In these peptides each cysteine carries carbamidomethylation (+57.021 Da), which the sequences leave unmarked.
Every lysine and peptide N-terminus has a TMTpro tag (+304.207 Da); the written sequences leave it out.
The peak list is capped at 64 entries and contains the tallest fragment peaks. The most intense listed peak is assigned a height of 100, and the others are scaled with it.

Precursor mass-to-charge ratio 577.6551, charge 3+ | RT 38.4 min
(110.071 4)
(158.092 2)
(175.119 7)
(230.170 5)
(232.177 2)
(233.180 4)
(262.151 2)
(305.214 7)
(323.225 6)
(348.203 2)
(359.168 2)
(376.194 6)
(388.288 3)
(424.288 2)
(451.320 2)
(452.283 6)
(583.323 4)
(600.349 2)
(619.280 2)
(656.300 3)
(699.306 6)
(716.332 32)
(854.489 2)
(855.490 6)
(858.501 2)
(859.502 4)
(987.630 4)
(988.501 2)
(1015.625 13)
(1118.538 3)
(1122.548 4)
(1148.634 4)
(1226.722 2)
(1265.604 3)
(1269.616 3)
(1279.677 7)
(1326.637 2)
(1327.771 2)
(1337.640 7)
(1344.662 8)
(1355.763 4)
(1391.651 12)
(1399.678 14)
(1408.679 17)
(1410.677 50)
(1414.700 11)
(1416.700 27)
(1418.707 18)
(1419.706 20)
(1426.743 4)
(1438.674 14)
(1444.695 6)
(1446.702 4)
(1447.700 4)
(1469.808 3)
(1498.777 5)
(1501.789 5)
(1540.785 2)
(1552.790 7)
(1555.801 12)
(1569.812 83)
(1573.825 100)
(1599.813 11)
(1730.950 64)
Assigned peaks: 158.092: y1-17, 175.119: y1, 262.151: y2, 305.214: intact tag, 359.168: y3-17, 376.194: y3, 424.288: a1, 452.283: b1, 583.323: b2, 619.280: y6, 699.306: y7-17, 716.332: y7, 987.630: a3, 1015.625: b3, 1148.634: y8, 1226.722: b6, 1279.677: y9, 1327.771: a7, 1355.763: b7, 1469.808: b8, 1730.950: prec
What it could be:
  FMKPGGENSR | confident
Molecular formula: C63[13C]14H125N17[15N]4O21S; Cleavages seen: 8 of 9; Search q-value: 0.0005

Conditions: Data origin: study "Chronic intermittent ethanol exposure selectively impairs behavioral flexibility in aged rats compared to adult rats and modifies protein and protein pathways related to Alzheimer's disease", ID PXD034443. The biological material was derived from Rattus norvegicus. Conditions of this sample: material: hippocampus; time: aged (70 weeks old at start); tmt mix: ethanol gavage and water gavage rats; fraction: 5. Digestion of the proteins employed trypsin. The spectra were recorded on Q Exactive HF.